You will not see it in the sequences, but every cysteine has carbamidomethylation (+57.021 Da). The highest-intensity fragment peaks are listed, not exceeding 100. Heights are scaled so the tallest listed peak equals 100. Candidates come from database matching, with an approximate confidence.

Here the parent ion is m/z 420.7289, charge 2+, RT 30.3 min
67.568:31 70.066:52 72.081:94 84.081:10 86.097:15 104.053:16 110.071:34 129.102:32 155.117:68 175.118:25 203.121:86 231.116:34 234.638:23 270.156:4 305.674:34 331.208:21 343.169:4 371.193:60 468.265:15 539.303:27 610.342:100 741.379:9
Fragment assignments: immonium V at 72.081 | immonium M at 104.053 | immonium H at 110.071 | y(1) at 175.118 | a(2) at 203.121 | b(2) at 231.116 | y(4)++ at 234.638 | y(5)++ at 270.156 | y(6)++ at 305.674 | y(3) at 331.208 | y(7)++ at 371.193 | y(4) at 468.265 | y(5) at 539.303 | y(6) at 610.342 | y(7) at 741.379
Possible peptides:
- VMAAHGVR (99%)
Chemical formula: C35H61N13O9S | Calculated monoisotopic mass: 839.4436 Da | Mass error: -0.4 ppm | Matched intensity: 73% | Backbone bonds with an ion: 6 of 7 | Source protein: UDP-2,3-diacylglucosamine hydrolase (lpxH, Q88IU7) | Position in protein: 181-188 | Precursor neutral mass: 839.443 Da

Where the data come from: In terms of species, the sample is from Pseudomonas putida KT2440. The sample: strain: PaW85 (KT2440 isogenic); material: whole cells; genotype: truA deletion; medium: M9 glucose + casamino acids; time: mid-log phase. The peptides come from proteins digested with trypsin. The mass spectrometer was LTQ Orbitrap XL.